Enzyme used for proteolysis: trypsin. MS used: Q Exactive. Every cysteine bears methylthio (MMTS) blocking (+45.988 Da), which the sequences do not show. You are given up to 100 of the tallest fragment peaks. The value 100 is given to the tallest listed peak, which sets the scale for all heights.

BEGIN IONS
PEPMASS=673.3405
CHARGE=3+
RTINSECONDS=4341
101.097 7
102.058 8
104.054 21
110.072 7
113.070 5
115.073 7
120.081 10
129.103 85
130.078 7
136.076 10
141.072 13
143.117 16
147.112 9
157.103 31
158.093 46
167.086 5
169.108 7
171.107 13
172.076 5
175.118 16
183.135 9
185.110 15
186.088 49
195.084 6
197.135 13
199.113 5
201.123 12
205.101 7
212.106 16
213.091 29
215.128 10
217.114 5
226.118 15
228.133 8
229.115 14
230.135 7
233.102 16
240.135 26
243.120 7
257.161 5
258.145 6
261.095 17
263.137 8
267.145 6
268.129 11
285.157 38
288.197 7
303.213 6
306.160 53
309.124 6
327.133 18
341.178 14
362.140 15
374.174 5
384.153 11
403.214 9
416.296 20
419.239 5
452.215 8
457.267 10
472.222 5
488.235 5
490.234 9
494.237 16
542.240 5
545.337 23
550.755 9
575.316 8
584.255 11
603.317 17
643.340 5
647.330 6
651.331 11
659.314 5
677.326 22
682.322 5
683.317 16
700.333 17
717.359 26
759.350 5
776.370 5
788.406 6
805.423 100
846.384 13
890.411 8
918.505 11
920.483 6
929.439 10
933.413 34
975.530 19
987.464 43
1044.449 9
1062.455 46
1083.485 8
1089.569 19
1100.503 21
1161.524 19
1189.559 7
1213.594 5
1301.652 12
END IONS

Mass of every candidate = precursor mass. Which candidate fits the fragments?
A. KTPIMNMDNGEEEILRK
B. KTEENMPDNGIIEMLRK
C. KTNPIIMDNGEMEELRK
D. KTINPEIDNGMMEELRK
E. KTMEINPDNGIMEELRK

E - KTMEINPDNGIMEELRK. Compare the matched b and y ions: 3 for A, 5 for B, 7 for C, 7 for D and 18 for E.

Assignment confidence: 99%
Fragment matches: 104.054 = imm M; 129.103 = y1-H2O; 147.112 = y1; 285.157 = int. NGI; 303.213 = y2; 362.140 = int. TME; 374.174 = int. MEI; 384.153 = int. PDNG; 403.214 = y6^2; 416.296 = y3; 472.222 = b4-H2O; 490.234 = b4; 542.240 = b10-NH3^2; 545.337 = y4; 550.755 = b10^2; 603.317 = b5; 651.331 = y11^2; 700.333 = b6-NH3; 717.359 = b6; 788.406 = y6-NH3; 805.423 = y6; 918.505 = y7; 929.439 = b8; 975.530 = y8; 1083.485 = b10-NH3; 1089.569 = y9; 1100.503 = b10; 1213.594 = b11; 1301.652 = y11